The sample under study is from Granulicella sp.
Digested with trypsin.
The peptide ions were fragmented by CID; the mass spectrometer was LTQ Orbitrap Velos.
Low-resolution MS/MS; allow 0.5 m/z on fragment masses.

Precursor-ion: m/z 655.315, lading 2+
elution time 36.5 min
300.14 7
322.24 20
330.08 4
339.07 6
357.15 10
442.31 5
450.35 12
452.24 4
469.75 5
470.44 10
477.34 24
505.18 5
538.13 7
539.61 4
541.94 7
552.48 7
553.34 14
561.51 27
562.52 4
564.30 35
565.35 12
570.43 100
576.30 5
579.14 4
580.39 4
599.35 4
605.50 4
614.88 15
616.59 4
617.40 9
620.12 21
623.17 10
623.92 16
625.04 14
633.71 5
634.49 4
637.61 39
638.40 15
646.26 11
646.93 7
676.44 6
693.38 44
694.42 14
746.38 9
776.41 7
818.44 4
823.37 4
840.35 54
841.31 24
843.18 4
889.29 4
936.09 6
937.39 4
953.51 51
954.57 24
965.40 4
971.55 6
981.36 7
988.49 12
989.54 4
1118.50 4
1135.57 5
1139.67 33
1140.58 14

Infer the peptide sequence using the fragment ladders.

The precursor ion at m/z 655.315 carries charge 2+, so its neutral mass is 1308.615 Da.

y ladder as read from the C-terminus, with water plus a proton (19.018) as the base:
y2 322.24: +303.22 = maybe F + R, or M(+15.99) + R; order not shown
y3 450.35: +128.11 = K/Q
y4 564.30: +113.95 = N
y5 693.38: +129.08 = E
y6 840.35: +146.97 = perhaps F, or M(+15.99)
y7 953.51: +113.16 = L/I
y? 1139.67: +186.16 = maybe W, or A + D, or E + G, or S + V; order not shown
From the last y ion to the intact peptide (MH+): 169.95 = maybe A + V, or G + L/I; order not shown

b series, read from the N-terminus, starting from a proton (1.007):
b? 357.15: +356.14 = a gap, not read here
b? 470.44: +113.29 = L/I
b? 617.40: +146.96 = perhaps F, or M(+15.99)
b? 746.38: +128.98 = E
b? 988.49: +242.11 = maybe E + L/I, or K/Q + N; order not shown
b? 1135.57: +147.08 = F
From the end of the b ladder to the whole peptide (MH+, less water): 156.04 = R

The steps fix [169.95 Da][186.16 Da]L[146.96 Da]EN(K/Q)FR, where a mass stands for residues that they leave open. L is written for L/I.

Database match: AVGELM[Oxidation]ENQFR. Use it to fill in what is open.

- AV: calculated 170.106, observed 169.95
- GE: calculated 186.064, observed 186.16
- M[Oxidation]: calculated 147.035, observed 146.96
Calculated mass 1308.613 Da; observed 1308.615 Da.

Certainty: firm
Matched peaks: 322.24 y2; 450.35 y3; 564.30 y4; 693.38 y5; 840.35 y6; 953.51 y7; 477.34 y7^2+; 541.94 y8^2+; 1139.67 y9; 570.43 y9^2+; 620.12 y10^2+; 357.15 b4; 470.44 b5; 617.40 b6; 746.38 b7; 988.49 b9; 1135.57 b10; 676.44 y5-17; 823.37 y6-17; 561.51 y9-18^2+; 452.24 b5-18; 599.35 b6-18; 971.55 b9-17; 1118.50 b10-17; 442.31 a5; 646.26 p-18^2+; 565.35 y4 iso1; 694.42 y5 iso1; 841.31 y6 iso1; 954.57 y7 iso1; 989.54 b9 iso1; 1140.58 y9 iso1